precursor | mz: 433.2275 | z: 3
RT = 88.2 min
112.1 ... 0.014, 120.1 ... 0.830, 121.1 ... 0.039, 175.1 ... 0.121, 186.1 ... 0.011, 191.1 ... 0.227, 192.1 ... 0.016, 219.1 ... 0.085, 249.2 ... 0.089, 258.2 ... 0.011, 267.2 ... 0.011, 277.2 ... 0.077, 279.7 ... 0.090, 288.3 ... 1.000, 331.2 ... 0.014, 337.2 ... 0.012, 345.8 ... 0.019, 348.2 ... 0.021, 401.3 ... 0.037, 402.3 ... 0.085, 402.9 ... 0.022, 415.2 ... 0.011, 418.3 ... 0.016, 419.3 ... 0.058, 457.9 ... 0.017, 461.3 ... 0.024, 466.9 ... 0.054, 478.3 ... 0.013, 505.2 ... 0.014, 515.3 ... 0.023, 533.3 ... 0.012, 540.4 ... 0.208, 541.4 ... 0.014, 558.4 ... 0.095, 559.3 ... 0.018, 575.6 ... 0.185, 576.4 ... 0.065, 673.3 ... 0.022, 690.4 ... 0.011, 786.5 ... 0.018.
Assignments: y1 175.1, y4^2+ 288.3, y6^2+ 402.3, y7^2+ 466.9, y8^2+ 540.4, b2 219.1, y3-NH3 461.3, y4-NH3 558.4, y5-NH3 673.3, b3-H2O 348.2, a2 191.1, y4 or y9^2+ 575.6, F immonium 120.1, y4-NH3 isotope 559.3
Peptide: FAFELDPFRR
Confidence: 99%
Competing matches: none found
Mods: none | Formula: C62H88N16O15 | Precursor mass error: -0.6 ppm | Share of listed intensity explained: 80% | Bond coverage: 5 of 9 | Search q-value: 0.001 | Protein: 3-isopropylmalate dehydratase small subunit (leuD, A0ABU5LSR8) | Neutral mass: 1296.661 Da | Residues whose order the peaks leave open: F1-A2, L5-D6, P7-R9

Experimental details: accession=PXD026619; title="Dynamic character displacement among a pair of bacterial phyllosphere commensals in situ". The study's record names Rhizobium sp. Leaf68 and Sphingomonas sp. Leaf257. Cleavage enzyme: trypsin. Measured on Orbitrap Fusion (HCD). Expect fragment mass errors of up to 0.5 m/z.